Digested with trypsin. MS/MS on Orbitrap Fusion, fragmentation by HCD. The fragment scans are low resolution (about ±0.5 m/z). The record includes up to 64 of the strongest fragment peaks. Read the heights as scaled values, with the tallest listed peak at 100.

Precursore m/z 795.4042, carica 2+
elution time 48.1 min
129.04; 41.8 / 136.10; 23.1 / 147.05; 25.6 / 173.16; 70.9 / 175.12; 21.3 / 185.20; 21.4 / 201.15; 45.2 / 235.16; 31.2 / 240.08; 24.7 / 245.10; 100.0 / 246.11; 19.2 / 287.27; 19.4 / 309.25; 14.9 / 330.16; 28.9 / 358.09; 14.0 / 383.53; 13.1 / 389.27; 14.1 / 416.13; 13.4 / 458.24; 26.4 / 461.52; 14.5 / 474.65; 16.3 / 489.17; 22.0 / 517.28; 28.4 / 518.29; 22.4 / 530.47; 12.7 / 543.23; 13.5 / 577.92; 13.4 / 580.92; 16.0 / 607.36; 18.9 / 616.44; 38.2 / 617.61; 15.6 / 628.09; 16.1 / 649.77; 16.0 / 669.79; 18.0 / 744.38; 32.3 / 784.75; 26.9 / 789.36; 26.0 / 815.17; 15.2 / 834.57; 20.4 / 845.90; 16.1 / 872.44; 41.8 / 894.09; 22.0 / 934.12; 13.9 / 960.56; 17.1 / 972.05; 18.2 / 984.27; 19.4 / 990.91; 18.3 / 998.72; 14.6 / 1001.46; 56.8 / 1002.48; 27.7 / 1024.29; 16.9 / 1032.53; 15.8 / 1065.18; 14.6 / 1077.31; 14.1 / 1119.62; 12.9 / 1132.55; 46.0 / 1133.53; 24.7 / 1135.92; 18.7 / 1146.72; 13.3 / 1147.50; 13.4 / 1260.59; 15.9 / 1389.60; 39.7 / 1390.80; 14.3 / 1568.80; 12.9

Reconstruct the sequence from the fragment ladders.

Neutral precursor mass: 1588.794 Da, from m/z 795.4042 at charge 2+.

y-ion ladder, read starting at the C-terminus, from H2O plus a proton (19.018):
y1 175.12: +156.10 = R
y3 416.13: +241.01 = a gap, perhaps K/Q + L/I
y4 517.28: +101.15 = T
y5 616.44: +99.16 = V
y6 744.38: +127.94 = K/Q
y7 872.44: +128.06 = K/Q
y8 1001.46: +129.02 = E
y9 1132.55: +131.09 = M
y10 1260.59: +128.04 = K/Q
y11 1389.60: +129.01 = E
The last y ion falls 200.20 short of MH+, which corresponds to a gap, perhaps A + E, or C + P, or L/I + S, or T + V

b series, read from the N-terminus, beginning at a proton (1.007):
b2 201.15: +200.14 = a gap, perhaps A + E, or C + P, or L/I + S, or T + V
b3 330.16: +129.01 = E
b4 458.24: +128.08 = K/Q

That gives <200.14>E(K/Q)ME(K/Q)(K/Q)VT<241.01>R; these steps do not settle the rest.

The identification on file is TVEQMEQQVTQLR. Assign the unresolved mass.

TV accounts for the 200.14 gap (calc. 200.116).
QL accounts for the 241.01 gap (calc. 241.143).
Total: 1588.788 Da calculated, 1588.794 Da from the precursor.

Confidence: 99%
Fragment matches: a2 (173.16), y1 (175.12), b2 (201.15), b3 (330.16), y3 (416.13), b4 (458.24), y4 (517.28), y5 (616.44), y5 isotope (617.61), y6 (744.38), y7 (872.44), y8 (1001.46), y8 isotope (1002.48), y9 (1132.55), y9 isotope (1133.53), y10 (1260.59), y11 (1389.60)